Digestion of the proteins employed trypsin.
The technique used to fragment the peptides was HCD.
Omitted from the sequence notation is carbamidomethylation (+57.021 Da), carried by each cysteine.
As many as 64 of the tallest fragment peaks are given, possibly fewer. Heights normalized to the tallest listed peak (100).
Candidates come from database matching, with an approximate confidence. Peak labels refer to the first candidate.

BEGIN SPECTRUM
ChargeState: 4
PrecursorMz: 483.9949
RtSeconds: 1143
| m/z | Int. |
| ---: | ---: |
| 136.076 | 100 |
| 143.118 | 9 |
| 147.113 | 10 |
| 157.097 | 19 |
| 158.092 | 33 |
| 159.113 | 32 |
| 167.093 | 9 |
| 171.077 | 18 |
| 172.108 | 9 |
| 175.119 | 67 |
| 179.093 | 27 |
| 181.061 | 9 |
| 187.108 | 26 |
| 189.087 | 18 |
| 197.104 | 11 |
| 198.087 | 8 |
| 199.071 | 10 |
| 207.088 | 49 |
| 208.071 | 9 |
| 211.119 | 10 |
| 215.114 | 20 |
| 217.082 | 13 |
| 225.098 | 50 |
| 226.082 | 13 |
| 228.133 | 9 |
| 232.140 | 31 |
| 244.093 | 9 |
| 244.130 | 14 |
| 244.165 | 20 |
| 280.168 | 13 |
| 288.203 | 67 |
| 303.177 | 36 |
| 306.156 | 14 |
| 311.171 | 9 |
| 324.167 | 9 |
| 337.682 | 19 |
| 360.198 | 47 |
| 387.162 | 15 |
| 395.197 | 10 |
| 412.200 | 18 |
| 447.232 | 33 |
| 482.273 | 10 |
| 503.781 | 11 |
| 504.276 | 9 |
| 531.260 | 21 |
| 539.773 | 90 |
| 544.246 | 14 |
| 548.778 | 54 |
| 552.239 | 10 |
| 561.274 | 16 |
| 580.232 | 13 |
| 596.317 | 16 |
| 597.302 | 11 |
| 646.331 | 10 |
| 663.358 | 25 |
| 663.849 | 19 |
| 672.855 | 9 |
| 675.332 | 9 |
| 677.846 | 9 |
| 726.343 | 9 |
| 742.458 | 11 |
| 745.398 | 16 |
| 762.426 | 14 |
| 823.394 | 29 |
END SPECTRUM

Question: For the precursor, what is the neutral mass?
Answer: Mass (neutral) 1931.950 Da, computed as (m/z − 1.00728) × 4.

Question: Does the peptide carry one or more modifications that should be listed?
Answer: Modifications to report: none.

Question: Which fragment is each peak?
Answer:
mz,ion
175.119,y1 +R
232.140,y2 +G
303.177,y3 +A
360.198,y4 +G
447.232,y5 +S
561.274,y6 +N
675.332,y13^2+
244.093,b2 +EN
548.778,b10^2+
158.092,y1-NH3
215.114,y2-NH3
544.246,y6-NH3
226.082,b2-H2O
663.358,b6-H2O
539.773,b10-H2O^2+
596.317,b11-H2O^2+
677.846,b12-H2O^2+
228.133,internal-NI
136.076,immonium Y

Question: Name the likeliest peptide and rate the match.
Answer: ENIARPSRGDLYNSGAGR - very high

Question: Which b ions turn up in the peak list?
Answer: b2 and b10.

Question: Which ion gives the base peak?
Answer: m/z 136.076 is due to immonium Y, that is, the immonium ion of tyrosine.

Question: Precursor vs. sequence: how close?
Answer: That is an error of -2.9 ppm, since the calculated m/z is 483.9963.

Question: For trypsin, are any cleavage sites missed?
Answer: 1: after R8.